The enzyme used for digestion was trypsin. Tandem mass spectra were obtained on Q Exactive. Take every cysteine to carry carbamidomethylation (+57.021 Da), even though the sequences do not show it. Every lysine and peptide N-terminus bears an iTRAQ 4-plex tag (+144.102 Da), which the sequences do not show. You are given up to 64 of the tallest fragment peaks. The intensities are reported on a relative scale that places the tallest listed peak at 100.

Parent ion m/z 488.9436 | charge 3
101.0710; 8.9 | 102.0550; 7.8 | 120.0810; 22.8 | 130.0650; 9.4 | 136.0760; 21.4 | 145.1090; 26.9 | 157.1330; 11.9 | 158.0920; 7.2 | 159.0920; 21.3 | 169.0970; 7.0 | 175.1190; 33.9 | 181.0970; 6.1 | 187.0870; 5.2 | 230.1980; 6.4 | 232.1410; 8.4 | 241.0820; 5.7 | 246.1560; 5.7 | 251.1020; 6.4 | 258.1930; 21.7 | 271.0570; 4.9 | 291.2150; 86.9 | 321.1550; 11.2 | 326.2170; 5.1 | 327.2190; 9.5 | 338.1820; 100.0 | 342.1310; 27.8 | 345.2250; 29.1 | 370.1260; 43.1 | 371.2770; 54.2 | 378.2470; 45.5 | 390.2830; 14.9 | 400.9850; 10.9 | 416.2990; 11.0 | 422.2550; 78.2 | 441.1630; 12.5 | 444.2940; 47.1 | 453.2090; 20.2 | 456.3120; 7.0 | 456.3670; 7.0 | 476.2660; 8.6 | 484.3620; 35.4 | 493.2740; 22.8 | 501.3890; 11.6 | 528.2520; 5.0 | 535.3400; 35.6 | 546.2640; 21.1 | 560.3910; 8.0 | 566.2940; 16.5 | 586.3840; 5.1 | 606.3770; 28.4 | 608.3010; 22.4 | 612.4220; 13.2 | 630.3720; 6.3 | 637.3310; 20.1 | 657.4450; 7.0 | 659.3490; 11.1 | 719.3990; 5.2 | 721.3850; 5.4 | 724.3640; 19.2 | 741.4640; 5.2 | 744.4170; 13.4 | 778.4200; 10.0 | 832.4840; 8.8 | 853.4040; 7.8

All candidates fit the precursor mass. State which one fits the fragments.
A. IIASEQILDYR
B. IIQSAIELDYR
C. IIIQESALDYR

IIIQESALDYR, choice C. The matched b and y ions number 6 for A, 6 for B and 12 for C.

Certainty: firm, 99%
Peak assignments:
immonium Q 101.0710
immonium E 102.0550
immonium Y 136.0760
intact tag 145.1090
y1-NH3 158.0920
y1 175.1190
a1 230.1980
b1 258.1930
y2-NH3 321.1550
y2 338.1820
b2 371.2770
y3 453.2090
a3 456.3670
b3 484.3620
y4 566.2940
b4 612.4220
y5 637.3310
y6 724.3640
b5 741.4640
y7 853.4040